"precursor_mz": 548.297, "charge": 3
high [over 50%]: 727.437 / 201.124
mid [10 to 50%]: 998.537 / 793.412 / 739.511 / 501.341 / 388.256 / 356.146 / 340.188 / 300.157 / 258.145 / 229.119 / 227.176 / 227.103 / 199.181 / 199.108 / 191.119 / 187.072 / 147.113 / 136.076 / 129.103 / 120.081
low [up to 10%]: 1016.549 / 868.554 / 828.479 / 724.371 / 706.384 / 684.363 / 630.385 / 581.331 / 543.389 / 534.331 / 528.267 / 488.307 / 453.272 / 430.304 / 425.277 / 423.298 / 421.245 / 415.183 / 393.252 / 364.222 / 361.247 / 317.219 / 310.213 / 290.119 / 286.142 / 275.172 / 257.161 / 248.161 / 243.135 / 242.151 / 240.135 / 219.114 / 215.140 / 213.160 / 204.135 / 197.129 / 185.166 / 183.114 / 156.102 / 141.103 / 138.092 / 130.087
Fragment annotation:
201.124,a2
727.437,y6
300.157,internal LGE
340.188,internal PEI
501.341,y4
129.103,y1-H2O
258.145,a3
388.256,y3
229.119,b2
998.537,y9-H2O
147.113,y1
275.172,y2
453.272,internal PEII
130.087,y1-NH3
630.385,y5
1016.549,y9
828.479,y7
364.222,y6^2+
257.161,y2-H2O
684.363,b7
415.183,b4
290.119,internal GMT
581.331,internal PEIIQ
138.092,y2^2+
286.142,b3
528.267,b5
Top hit: DLGELVGMTPEIIQK (confidence 0.99)
Intensity explained: 50%; Protein's organism: Homo sapiens; Order not fixed by the main ion series: D1-L2

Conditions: The sample was taken from Homo sapiens. The fragmentation method was HCD.